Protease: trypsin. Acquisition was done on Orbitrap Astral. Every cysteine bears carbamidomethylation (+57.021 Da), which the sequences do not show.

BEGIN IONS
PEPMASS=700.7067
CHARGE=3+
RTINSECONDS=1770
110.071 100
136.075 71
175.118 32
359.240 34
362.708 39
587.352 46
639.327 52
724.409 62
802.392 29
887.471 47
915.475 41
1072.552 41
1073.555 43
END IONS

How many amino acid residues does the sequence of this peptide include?
Peptide length = 17 residues.

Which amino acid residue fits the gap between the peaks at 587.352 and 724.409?
Gap: 137.057 | Match: histidine (H) | Residue mass: 137.059

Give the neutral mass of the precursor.
2099.098 Da, where the mass equals 3 times (m/z − 1.00728).

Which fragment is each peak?
y1 at 175.118; y3 at 359.240; y5 at 587.352; y6 at 724.409; y6^2+ at 362.708; y7 at 887.471; y9 at 1072.552; b5 at 639.327; b6 at 802.392; b7 at 915.475; Imm-H at 110.071; Imm-Y at 136.075; y9 isotope at 1073.555

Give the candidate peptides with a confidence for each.
HM(+15.99)QIIYLINAYHIDALR
Assignment confidence: almost certain, 99%

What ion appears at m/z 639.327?
It is b5 at m/z 639.327: the first 5 residues (HMQII), charge 1+.

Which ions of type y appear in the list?
y1, y3, y5, y6, y7 and y9.

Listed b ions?
b5, b6 and b7.

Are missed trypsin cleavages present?
No.